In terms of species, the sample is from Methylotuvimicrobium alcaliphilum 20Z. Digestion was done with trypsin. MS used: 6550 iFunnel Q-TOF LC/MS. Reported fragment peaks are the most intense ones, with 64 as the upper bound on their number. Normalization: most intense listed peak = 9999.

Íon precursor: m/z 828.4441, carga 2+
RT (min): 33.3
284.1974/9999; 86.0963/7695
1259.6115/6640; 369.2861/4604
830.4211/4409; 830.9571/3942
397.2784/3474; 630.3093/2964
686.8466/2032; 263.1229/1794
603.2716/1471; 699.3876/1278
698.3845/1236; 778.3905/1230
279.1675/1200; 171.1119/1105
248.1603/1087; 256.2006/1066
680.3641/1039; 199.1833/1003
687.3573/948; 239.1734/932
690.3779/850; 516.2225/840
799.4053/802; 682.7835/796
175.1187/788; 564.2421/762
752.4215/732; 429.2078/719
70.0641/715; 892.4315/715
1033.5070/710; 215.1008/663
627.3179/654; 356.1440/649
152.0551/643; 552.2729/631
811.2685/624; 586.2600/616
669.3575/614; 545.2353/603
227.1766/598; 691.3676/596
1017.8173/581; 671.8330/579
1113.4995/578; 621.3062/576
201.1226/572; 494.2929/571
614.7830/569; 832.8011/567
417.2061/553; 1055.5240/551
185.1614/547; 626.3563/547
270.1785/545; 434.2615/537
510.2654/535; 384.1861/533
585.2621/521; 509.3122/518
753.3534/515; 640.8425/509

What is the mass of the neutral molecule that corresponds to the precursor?
1654.874 Da, where the mass equals 2 times (m/z − 1.00728).

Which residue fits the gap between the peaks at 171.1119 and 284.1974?
A gap of 113.0855 fits leucine or isoleucine (L/I), residue mass 113.0841.

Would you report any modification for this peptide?
No, none to report.

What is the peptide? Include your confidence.
IGLLPEEDVQQSVTK, probability 99%

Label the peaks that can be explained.
248.1603 y2 +TK, 434.2615 y4 +SV, 690.3779 y6 +QQ, 1033.5070 y9 +EDV, 1259.6115 y11 +PE, 630.3093 y11^2, 686.8466 y12^2 +L, 171.1119 b2 +IG, 284.1974 b3 +L, 397.2784 b4 +L, 752.4215 b7 +PEE, 621.3062 y11-18^2, 256.2006 a3, 369.2861 a4, 201.1226 internal-VT, 215.1008 internal-DV, 227.1766 internal-LL, 356.1440 internal-PEE, 70.0641 imm(P), 86.0963 imm(L/I)

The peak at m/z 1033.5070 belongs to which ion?
The ion observed at m/z 1033.5070 is y9. It represents the last 9 residues (EDVQQSVTK), charge 1+.